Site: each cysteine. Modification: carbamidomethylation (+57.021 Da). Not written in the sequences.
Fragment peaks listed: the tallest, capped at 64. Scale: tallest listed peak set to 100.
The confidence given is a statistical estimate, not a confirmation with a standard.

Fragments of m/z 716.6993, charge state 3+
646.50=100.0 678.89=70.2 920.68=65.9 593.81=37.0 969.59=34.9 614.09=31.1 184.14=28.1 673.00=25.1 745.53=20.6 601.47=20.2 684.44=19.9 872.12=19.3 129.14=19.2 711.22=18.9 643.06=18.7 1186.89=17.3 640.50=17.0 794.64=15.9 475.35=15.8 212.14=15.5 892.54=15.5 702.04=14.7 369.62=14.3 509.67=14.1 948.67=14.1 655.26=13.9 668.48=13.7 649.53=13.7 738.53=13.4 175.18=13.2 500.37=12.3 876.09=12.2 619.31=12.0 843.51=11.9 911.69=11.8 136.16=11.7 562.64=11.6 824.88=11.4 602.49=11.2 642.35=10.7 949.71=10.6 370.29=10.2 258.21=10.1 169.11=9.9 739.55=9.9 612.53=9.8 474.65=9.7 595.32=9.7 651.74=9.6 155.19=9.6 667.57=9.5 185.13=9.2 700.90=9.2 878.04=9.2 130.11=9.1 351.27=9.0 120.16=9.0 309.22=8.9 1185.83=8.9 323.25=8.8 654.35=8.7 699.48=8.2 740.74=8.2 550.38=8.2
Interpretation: NPPGPVSSEPAS[Phospho]PLHTIVIR 95%
Mods: phosphorylation on S12
Calculated mass: 2147.0776 Da
Precursor mass error: -0.7 ppm
Intensity explained: 51%
Bond coverage: 12 of 19
From protein: SLIT-ROBO Rho GTPase-activating protein 3 (SRGAP3, O43295)
Taxon: Homo sapiens
Neutral mass: 2147.076 Da
Ions assigned:
- 175.18: y1
- 184.14: a2
- 212.14: b2
- 309.22: b3
- 500.37: y4
- 593.81: y10 2+
- 595.32: y16 3+
- 601.47: y5
- 614.09: y17 3+ or y18-H3PO4 3+
- 640.50: b13-H2O 2+ or y18-H2O 3+
- 642.35: y11 2+
- 646.50: y18 3+
- 649.53: b13 2+ or b7
- 678.89: y19 3+
- 684.44: parent-H3PO4 3+
- 738.53: y6
- 824.88: b16 2+
- 843.51: y15 2+
- 920.68: y17 2+
- 948.67: y8
- 949.71: y8 isotope
- 1185.83: y11-H3PO4
- 1186.89: y10

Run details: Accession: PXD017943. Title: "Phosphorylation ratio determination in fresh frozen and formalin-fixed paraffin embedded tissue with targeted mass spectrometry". Sample organism: Homo sapiens. The sample: material: formalin-fixed paraffin-embedded brain tissue; clinical group: glioblastoma multiforme. Measurements were performed with Orbitrap Fusion Lumos as the instrument. Fragment masses are of low resolution, good to about 0.5 m/z.